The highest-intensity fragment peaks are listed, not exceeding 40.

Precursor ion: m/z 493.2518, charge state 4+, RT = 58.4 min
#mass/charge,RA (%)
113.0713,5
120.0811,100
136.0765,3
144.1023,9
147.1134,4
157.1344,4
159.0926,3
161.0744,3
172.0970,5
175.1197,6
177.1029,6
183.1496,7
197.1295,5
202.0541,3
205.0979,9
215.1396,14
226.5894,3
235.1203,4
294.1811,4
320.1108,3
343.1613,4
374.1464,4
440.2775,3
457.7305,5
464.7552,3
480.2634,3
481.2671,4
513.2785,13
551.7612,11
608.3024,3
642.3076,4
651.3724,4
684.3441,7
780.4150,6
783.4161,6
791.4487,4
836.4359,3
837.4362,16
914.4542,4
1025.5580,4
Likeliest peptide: VQDVAELLGMMVEDHKR
ID confidence: near certain
PTMs: none
Elemental formula: C83H140N24O27S2
Theoretical neutral mass: 1968.9761 Da
Precursor error: +1.0 ppm
Intensity explained: 17%
What each peak is: 175.1197 is y1, 343.1613 is b3, 440.2775 is y3, 457.7305 is y7^2, 551.7612 is y9^2, 608.3024 is y10^2, 642.3076 is b6, 684.3441 is y5, 783.4161 is y6, 914.4542 is y7

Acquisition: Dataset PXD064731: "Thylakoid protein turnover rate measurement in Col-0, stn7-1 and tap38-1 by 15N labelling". Material from Arabidopsis thaliana was analysed. Digestion: trypsin. Fragmentation: HCD; instrument: Orbitrap Exploris 240.